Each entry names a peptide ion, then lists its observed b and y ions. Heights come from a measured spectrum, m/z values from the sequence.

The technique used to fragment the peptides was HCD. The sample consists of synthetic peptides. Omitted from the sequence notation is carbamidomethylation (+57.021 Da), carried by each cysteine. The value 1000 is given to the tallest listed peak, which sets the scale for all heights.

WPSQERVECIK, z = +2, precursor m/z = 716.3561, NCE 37
1245.626, 1000 (y10)
623.316, 950 (y10^2+)
1148.573, 790 (y9)
147.113, 680 (y1)
1061.541, 290 (y8)
420.228, 220 (y3)
260.197, 210 (y2)
804.440, 150 (y6)
933.482, 150 (y7)
531.274, 130 (y8^2+)
284.139, 120 (b2)
574.790, 120 (y9^2+)
1012.485, 120 (b8)
371.171, 100 (b3)
549.270, 90 (y4)
784.374, 80 (b6)
586.761, 70 (b9^2+)
648.339, 60 (y5)
643.303, 50 (b10^2+)
1172.515, 50 (b9)

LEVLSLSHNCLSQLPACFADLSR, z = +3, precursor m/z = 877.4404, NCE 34
1036.488, 1000 (y9)
243.134, 410 (b2)
375.235, 220 (y3)
342.202, 190 (b3)
868.398, 150 (y7)
939.435, 150 (y8)
518.748, 120 (y9^2+)
175.119, 100 (y1)
708.367, 100 (y6)
1149.572, 90 (y10)
561.299, 80 (y5)
1153.567, 70 (b10)
490.262, 50 (y4)
577.287, 40 (b10^2+)
993.536, 40 (b9)
1266.651, 40 (b11)
1364.663, 40 (y12)
1353.683, 30 (b12)
1481.742, 30 (b13)
262.151, 20 (y2)
455.286, 20 (b4)
575.290, 20 (y10^2+)
677.345, 20 (b12^2+)
879.493, 20 (b8)
1277.631, 20 (y11)
1594.826, 20 (b14)
542.318, 10 (b5)
1088.517, 10 (y19^2+)

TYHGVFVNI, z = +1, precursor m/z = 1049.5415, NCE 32
459.199, 1000 (b4)
558.267, 1000 (b5)
705.336, 820 (b6)
402.177, 740 (b3)
804.404, 410 (b7)
785.430, 290 (y7)
918.447, 200 (b8)
948.494, 60 (y8)
246.145, 50 (y2)

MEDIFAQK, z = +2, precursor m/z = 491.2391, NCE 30
721.388, 1000 (y6)
850.430, 710 (y7)
493.277, 450 (y4)
261.090, 390 (b2)
346.208, 310 (y3)
376.117, 310 (b3)
606.361, 260 (y5)
275.171, 210 (y2)
147.113, 100 (y1)
489.201, 30 (b4)

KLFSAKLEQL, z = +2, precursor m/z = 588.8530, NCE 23
935.520, 1000 (y8)
1048.604, 550 (y9)
523.306, 510 (b9^2+)
917.545, 340 (b8)
788.451, 320 (y7)
242.186, 270 (b2)
260.160, 180 (y2)
389.255, 140 (b3)
547.324, 140 (b5)
701.419, 100 (y6)
675.419, 90 (b6)
630.382, 80 (y5)
389.203, 50 (y3)
476.287, 50 (b4)
502.287, 50 (y4)
132.102, 30 (y1)
459.276, 20 (b8^2+)
524.805, 20 (y9^2+)

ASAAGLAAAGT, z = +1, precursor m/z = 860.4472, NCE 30
613.330, 1000 (b8)
542.293, 929 (b7)
471.256, 804 (b6)
230.114, 411 (b3)
301.151, 411 (b4)
684.367, 375 (b9)
358.172, 303 (b5)
741.389, 250 (b10)
159.076, 125 (b2)

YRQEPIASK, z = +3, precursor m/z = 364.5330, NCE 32
305.182, 1000 (y3)
234.145, 860 (y2)
577.273, 710 (b4)
448.230, 630 (b3)
320.172, 600 (b2)
147.113, 550 (y1)
418.266, 310 (y4)
515.319, 230 (y5)
258.163, 190 (y5^2+)

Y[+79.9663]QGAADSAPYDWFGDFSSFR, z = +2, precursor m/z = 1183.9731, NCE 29
1523.659, 1000 (y12)
815.368, 360 (y7)
1148.516, 310 (y9)
372.096, 270 (b2)
962.437, 240 (y8)
643.320, 210 (y5)
429.117, 160 (b3)
1263.543, 160 (y10)
1594.696, 160 (y13)
844.287, 150 (b8)
496.251, 120 (y4)
500.154, 120 (b4)
1681.728, 120 (y14)
762.333, 90 (y12^2+)
773.250, 90 (b7)
1796.755, 80 (y15)
571.191, 70 (b5)
758.347, 70 (y6)
175.119, 60 (y1)
322.187, 60 (y2)
409.219, 60 (y3)
686.218, 60 (b6)
1867.792, 50 (y16)
797.852, 20 (y13^2+)
1062.458, 20 (y19^2+)
1426.606, 20 (y11)

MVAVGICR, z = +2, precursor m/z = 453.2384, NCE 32
675.361, 1000 (y6)
505.255, 440 (y4)
231.116, 320 (b2)
604.324, 270 (y5)
302.153, 160 (b3)
774.429, 140 (y7)
175.119, 100 (y1)
338.184, 90 (y6^2+)
335.150, 30 (y2)
448.234, 30 (y3)
302.665, 10 (y5^2+)

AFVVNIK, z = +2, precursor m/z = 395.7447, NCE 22
572.377, 1000 (y5)
219.113, 330 (b2)
473.308, 300 (y4)
360.226, 100 (y6^2+)
719.445, 90 (y6)
374.240, 50 (y3)
286.692, 30 (y5^2+)
318.181, 30 (b3)
260.197, 20 (y2)

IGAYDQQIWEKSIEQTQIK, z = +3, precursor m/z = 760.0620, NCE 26
1083.047, 1000 (y18^2+)
937.486, 556 (y15^2+)
1019.018, 456 (y16^2+)
171.113, 344 (b2)
1054.537, 333 (y17^2+)
242.150, 256 (b3)
695.372, 222 (y11^2+)
746.404, 222 (y6)
879.973, 211 (y14^2+)
946.520, 133 (y8)
751.914, 122 (y12^2+)
815.944, 122 (y13^2+)
537.811, 78 (y9^2+)
617.362, 78 (y5)
859.488, 67 (y7)
889.441, 67 (b8)
1389.737, 67 (y11)
520.240, 56 (b5)
602.333, 56 (y10^2+)
776.357, 56 (b7)
147.113, 44 (y1)
489.303, 44 (y4)
260.197, 33 (y2)
405.213, 33 (b4)
648.299, 33 (b6)
710.349, 33 (b12^2+)
1009.995, 33 (b17^2+)
1203.658, 33 (y10)
388.255, 22 (y3)
1074.615, 22 (y9)
1075.521, 22 (b9)
831.412, 11 (b14^2+)
1204.563, 11 (b10)
1502.821, 11 (y12)

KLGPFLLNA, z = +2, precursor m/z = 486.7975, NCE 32
656.413, 1000 (b6)
769.497, 450 (b7)
204.098, 380 (y2)
543.329, 360 (b5)
883.540, 70 (b8)
242.186, 40 (b2)
299.208, 30 (b3)
317.182, 30 (y3)
328.710, 20 (b6^2+)
396.261, 20 (b4)

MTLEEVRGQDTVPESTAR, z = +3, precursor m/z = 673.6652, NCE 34
660.331, 1000 (y6)
893.950, 530 (y16^2+)
837.408, 490 (y15^2+)
944.474, 350 (y17^2+)
330.669, 270 (y6^2+)
434.236, 270 (y4)
772.887, 230 (y14^2+)
233.095, 200 (b2)
175.119, 180 (y1)
563.278, 170 (y5)
708.365, 170 (y13^2+)
860.447, 150 (y8)
1160.554, 110 (y11)
1159.541, 90 (b10)
1260.589, 90 (b11)
658.831, 60 (y12^2+)
759.400, 60 (y7)
859.434, 40 (b7)
975.474, 40 (y9)
1359.657, 40 (b12)
347.204, 30 (y3)
922.938, 30 (b17^2+)
246.156, 20 (y2)
475.222, 20 (b4)
630.798, 20 (b11^2+)
1103.533, 20 (y10)